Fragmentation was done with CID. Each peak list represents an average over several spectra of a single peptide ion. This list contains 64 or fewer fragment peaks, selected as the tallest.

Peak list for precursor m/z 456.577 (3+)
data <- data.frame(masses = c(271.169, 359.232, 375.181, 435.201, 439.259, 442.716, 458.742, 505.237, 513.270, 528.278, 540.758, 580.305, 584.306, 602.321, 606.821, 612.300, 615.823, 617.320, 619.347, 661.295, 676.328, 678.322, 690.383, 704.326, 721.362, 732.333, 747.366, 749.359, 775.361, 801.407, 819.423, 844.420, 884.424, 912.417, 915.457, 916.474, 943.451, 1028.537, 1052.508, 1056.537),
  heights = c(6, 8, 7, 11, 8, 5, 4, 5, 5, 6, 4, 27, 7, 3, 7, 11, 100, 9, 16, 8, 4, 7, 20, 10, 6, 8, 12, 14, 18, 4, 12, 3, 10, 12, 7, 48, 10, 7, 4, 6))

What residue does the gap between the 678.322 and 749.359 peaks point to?
Gap of 71.037 observed, consistent with residue mass 71.037 for alanine (A).

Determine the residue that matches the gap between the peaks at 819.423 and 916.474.
Gap of 97.051 observed, consistent with residue mass 97.053 for proline (P).

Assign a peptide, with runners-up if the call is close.
HASRPEAYPALR
P(correct): 99%

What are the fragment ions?
y3 (359.23), y5 (619.35), y6 (690.38), y7 (819.42), y8 (916.47), y8²⁺ (458.74), y10²⁺ (580.31), y11²⁺ (615.82), b6 (678.32), b7 (749.36), b7²⁺ (375.18), b8 (912.42), b9²⁺ (505.24), b10²⁺ (540.76), y2-NH3 (271.17), y4-NH3 (439.26), y5-NH3 (602.32), y7-H2O (801.41), y9-NH3²⁺ (528.28), y11-H2O²⁺ (606.82), b4-NH3 (435.20), b6-NH3 (661.30), b7-NH3 (732.33), a7 (721.36), a8 (884.42)

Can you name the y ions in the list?
y3, y5, y6, y7, y8, y10 and y11.